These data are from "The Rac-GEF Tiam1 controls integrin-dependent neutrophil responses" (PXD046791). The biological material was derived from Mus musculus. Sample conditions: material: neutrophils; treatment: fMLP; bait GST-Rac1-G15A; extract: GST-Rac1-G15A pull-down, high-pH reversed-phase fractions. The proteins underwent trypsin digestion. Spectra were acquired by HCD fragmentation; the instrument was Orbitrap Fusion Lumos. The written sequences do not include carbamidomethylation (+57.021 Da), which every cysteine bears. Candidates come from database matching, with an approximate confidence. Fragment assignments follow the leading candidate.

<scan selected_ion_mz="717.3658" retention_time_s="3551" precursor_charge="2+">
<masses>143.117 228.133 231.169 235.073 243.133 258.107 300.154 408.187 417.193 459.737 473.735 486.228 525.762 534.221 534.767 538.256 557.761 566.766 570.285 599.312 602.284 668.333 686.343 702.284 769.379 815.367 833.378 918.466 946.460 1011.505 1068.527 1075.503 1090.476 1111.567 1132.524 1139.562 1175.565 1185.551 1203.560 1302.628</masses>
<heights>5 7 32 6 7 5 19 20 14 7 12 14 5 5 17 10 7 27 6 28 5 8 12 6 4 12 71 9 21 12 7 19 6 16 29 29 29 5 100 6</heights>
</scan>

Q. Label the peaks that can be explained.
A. 228.133 is int(GAV), 231.169 is y2, 235.073 is int(SM[+15.9949]), 243.133 is int(EI), 258.107 is int(EGA), 300.154 is int(LEG), 408.187 is b7-H2O^2+, 417.193 is b7^2+, 473.735 is b8^2+, 486.228 is b4, 538.256 is b9^2+, 557.761 is b10-H2O^2+, 566.766 is b10^2+, 599.312 is b5, 602.284 is b11^2+, 668.333 is b6-H2O, 686.343 is b6, 769.379 is b7-CH4SO, 815.367 is b7-H2O, 833.378 is b7, 918.466 is a8, 946.460 is b8, 1011.505 is b9-CH4SO, 1068.527 is b10-CH4SO, 1075.503 is b9, 1132.524 is b10, 1139.562 is b11-CH4SO, 1175.565 is a11, 1185.551 is b11-H2O, 1203.560 is b11, 1302.628 is b12

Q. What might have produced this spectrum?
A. ERAEISM[+15.9949]LEGAVL
Confidence in the match: 99%